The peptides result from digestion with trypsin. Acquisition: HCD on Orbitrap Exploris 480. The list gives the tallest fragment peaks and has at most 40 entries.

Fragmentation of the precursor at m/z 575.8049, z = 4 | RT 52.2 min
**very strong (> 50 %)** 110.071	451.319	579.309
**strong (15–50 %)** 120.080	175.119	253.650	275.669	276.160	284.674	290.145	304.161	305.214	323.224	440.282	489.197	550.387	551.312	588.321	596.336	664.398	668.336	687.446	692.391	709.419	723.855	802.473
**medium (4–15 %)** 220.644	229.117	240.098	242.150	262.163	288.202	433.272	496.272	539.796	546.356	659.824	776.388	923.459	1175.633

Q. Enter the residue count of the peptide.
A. Peptide length = 13 residues.

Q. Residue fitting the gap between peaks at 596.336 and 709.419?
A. The residue mass of leucine or isoleucine (L/I) is 113.084, which matches the gap of 113.083.

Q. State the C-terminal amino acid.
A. Lysine, i.e. K.

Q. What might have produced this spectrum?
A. (+304.21)-QYLQQC(+57.02)PFEDHVK(+304.21) [0.99]

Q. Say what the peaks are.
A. [(110.071, "imm H"), (120.080, "imm F"), (242.150, "int. LQ"), (305.214, "whole tag"), (433.272, "b1"), (451.319, "y1"), (489.197, "int. PFED"), (539.796, "y6 2+"), (550.387, "y2"), (579.309, "b2-NH3"), (588.321, "y7 2+"), (596.336, "b2"), (659.824, "y8-NH3 2+"), (668.336, "y8 2+"), (687.446, "y3"), (692.391, "b3-NH3"), (709.419, "b3"), (723.855, "y9-NH3 2+"), (802.473, "y4"), (1175.633, "y7")]

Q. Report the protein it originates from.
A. Albumin (ALB, P02768), residues 53 to 65.

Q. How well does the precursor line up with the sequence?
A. Error -0.5 ppm vs. calculated m/z 575.8052.

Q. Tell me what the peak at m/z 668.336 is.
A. That's y8 2+ at m/z 668.336, in other words the last 8 residues (CPFEDHVK), charge 2+.